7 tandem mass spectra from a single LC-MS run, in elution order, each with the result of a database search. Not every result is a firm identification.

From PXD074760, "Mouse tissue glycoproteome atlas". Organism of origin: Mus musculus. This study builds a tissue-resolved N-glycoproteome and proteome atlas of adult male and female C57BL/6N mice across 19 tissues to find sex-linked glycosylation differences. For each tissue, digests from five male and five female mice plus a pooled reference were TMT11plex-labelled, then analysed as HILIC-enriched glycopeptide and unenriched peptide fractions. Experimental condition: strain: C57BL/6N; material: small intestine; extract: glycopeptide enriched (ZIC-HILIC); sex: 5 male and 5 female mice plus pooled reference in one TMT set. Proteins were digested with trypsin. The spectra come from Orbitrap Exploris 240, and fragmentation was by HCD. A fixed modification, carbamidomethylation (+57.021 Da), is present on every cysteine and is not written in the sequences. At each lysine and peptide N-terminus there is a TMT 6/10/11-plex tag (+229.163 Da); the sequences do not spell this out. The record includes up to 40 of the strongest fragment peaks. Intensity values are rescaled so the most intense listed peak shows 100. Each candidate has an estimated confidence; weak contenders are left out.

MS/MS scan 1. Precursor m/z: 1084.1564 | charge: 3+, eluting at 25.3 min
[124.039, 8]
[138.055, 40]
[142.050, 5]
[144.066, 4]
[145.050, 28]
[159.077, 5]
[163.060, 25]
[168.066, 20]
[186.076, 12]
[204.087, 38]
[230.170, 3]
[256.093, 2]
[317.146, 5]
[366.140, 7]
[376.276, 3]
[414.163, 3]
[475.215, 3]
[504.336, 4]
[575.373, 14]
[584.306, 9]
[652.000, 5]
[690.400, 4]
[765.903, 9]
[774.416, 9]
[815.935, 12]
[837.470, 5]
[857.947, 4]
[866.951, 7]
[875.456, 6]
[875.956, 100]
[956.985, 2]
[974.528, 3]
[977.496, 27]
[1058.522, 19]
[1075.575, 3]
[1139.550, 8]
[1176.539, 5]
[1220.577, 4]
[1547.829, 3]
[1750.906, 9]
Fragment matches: y1 +K 376.276; y3 +GA 504.336; y4 +A 575.373; y5 +D 690.400; y6 +F 837.470; y7 +H 974.528; y8 +T 1075.575; HexNAc fragment 138.055; HexNAc fragment 144.066; HexNAc-2H2O 168.066; HexNAc-H2O 186.076; HexNAc 204.087; HexHexNAc 366.140; Y1+++ 584.306; Y2+++ 652.000; Y0++ 774.416; Y1++ 875.956; Y2++ 977.496; Y3++ 1058.522; Y4++ 1139.550; Y5++ 1220.577; Y0 1547.829; Y1 1750.906; intact tag 230.170
Proposed sequence: NETHFDAGAK plus an N-glycan near 1703 Da; its composition is open
How sure: 0.90

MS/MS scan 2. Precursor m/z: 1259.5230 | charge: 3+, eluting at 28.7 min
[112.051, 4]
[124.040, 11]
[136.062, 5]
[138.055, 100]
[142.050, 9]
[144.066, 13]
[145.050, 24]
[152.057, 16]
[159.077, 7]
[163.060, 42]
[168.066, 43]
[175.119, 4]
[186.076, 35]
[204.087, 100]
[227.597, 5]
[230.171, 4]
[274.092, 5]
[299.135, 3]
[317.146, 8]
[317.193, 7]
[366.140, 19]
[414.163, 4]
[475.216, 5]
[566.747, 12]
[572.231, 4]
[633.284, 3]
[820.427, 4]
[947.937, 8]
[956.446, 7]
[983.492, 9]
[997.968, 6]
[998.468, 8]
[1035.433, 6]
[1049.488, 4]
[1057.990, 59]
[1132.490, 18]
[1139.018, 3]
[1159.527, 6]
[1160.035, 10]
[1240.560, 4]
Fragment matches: y1 +R 175.119; y3 +AA 317.193; y9 1035.433; y10 +P 1132.490; y10++ 566.747; HexNAc fragment 138.055; HexNAc fragment 144.066; HexNAc-2H2O 168.066; HexNAc-H2O 186.076; HexNAc 204.087; HexHexNAc 366.140; Y0++ 956.446; Y1++ 1057.990; Y2++ 1159.527; Y3++ 1240.560; intact tag 230.171; Y2++ M+1 1160.035
Proposed sequence: NATTYPPMCSQDAAR with an N-glycan of about 1865 Da, composition not settled
How sure: 0.90

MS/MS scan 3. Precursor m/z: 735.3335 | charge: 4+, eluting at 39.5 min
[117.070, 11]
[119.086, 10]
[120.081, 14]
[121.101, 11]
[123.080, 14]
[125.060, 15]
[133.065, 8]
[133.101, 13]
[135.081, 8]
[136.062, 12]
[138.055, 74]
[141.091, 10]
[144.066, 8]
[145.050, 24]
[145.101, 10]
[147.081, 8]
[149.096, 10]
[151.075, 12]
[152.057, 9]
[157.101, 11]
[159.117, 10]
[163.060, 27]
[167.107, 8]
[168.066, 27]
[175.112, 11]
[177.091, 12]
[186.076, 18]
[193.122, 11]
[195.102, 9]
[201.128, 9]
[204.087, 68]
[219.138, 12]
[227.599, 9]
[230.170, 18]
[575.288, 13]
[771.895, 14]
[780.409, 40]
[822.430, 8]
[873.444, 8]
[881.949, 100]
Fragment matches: none made
Proposed sequence: no confident match

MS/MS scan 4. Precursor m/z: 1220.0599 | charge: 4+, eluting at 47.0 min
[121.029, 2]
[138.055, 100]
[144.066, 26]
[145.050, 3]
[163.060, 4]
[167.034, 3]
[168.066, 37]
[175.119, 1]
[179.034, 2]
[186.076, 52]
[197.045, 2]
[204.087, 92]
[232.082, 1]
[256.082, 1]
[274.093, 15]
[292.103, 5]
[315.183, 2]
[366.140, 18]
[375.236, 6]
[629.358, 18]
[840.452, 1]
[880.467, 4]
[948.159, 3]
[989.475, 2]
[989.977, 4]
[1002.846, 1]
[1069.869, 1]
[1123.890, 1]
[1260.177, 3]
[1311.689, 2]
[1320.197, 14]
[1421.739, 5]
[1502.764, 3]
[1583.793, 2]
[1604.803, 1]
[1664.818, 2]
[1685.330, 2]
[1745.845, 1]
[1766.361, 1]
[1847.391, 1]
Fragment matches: y1 +R 175.119; y3 +IS 375.236; b3 +RQD 629.358; b3++ 315.183; HexNAc fragment 138.055; HexNAc fragment 144.066; HexNAc-2H2O 168.066; HexNAc-H2O 186.076; HexNAc 204.087; NeuAc-H2O 274.093; NeuAc 292.103; HexHexNAc 366.140; Y1+++ 880.467; Y2+++ 948.159; Y1++ 1320.197; Y2++ 1421.739; Y3++ 1502.764; Y4++ 1583.793; Y5++ 1664.818
Proposed sequence: RQDPVSWNKTFEDISR, glycosylated (about 2441 Da of glycan, composition uncertain)
How sure: 0.90

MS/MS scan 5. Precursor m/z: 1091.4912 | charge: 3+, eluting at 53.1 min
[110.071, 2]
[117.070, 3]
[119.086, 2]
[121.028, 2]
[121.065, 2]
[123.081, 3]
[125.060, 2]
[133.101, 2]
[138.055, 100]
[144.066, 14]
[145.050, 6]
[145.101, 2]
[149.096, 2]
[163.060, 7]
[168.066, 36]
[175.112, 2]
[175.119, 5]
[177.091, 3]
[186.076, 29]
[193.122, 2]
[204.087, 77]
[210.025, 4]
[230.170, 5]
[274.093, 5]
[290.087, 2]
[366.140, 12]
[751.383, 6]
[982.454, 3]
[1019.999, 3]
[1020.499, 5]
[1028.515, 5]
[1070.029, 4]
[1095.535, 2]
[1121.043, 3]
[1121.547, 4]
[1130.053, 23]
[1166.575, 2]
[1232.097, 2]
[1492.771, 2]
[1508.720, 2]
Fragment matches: y1 +R 175.119; b5 751.383; b7 +CA 982.454; b8 +L 1095.535; b9 +A 1166.575; HexNAc fragment 138.055; HexNAc fragment 144.066; HexNAc-2H2O 168.066; HexNAc-H2O 186.076; HexNAc 204.087; HexHexNAc 366.140; Y0++ 1028.515; Y1++ 1130.053; intact tag 230.170
Proposed sequence: GTFTDCALAN(HexNAc2Hex5)MTQQIR
How sure: 0.90

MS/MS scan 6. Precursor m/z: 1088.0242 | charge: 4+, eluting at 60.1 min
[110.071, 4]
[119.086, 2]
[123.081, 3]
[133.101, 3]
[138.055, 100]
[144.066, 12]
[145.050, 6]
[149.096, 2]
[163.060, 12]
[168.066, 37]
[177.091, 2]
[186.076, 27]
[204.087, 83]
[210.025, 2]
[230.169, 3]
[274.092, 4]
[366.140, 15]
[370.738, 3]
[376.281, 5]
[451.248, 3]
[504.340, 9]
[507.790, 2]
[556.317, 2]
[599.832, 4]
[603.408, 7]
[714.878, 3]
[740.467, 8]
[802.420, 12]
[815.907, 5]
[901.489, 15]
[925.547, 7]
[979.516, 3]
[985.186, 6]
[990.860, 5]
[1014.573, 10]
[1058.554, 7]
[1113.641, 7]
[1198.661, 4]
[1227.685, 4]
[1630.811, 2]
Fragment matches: y1 +K 376.281; y2 +Q 504.340; y3 +V 603.408; y4 +H 740.467; y4++ 370.738; y6 +GQ 925.547; y7++ +W 556.317; y8 +S 1198.661; y8++ 599.832; y10++ +TE 714.878; y12 +SD 1630.811; y12++ 815.907; b5 802.420; b6 +V 901.489; b7 +I 1014.573; b8 +V 1113.641; b9 +N 1227.685; HexNAc fragment 138.055; HexNAc fragment 144.066; HexNAc-2H2O 168.066; HexNAc-H2O 186.076; HexNAc 204.087; HexHexNAc 366.140; Y0+++ 990.860; Y1+++ 1058.554; immonium H 110.071; intact tag 230.169
Proposed sequence: TENLDVIVNISDTESWGQHVQK carrying about 1379 Da of N-glycan of unsettled composition
How sure: 0.90

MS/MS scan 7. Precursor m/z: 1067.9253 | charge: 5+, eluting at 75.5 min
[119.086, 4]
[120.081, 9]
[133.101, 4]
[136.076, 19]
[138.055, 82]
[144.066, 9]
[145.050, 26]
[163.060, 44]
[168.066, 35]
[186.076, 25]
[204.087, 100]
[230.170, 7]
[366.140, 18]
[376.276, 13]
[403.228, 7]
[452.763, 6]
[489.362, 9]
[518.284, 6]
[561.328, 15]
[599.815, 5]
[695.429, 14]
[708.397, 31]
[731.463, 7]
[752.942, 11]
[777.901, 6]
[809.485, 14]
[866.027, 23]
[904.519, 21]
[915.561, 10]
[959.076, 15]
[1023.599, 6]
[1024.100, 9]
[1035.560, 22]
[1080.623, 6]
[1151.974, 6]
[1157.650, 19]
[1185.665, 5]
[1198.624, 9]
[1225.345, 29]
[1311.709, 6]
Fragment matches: y1 +K 376.276; y2 +L 489.362; y4 +NQ 731.463; y8++ 695.429; y9++ +D 752.942; y10++ +I 809.485; y11++ +L 866.027; y12++ +V 915.561; y13++ +S 959.076; y14++ +E 1023.599; y15++ +N 1080.623; b3 +TMV 561.328; b4 +F 708.397; b6 +PV 904.519; b7 +M 1035.560; b8 +Y 1198.624; b9 +L 1311.709; HexNAc fragment 138.055; HexNAc fragment 144.066; HexNAc-2H2O 168.066; HexNAc-H2O 186.076; HexNAc 204.087; HexHexNAc 366.140; Y0+++ 1157.650; Y1+++ 1225.345; immonium F 120.081; immonium Y 136.076; intact tag 230.170; y14++ M+1 1024.100
Proposed sequence: TMVFPVMYLNESVLIDKETANQLK, glycosylated (about 1865 Da of glycan, composition uncertain)
How sure: 0.90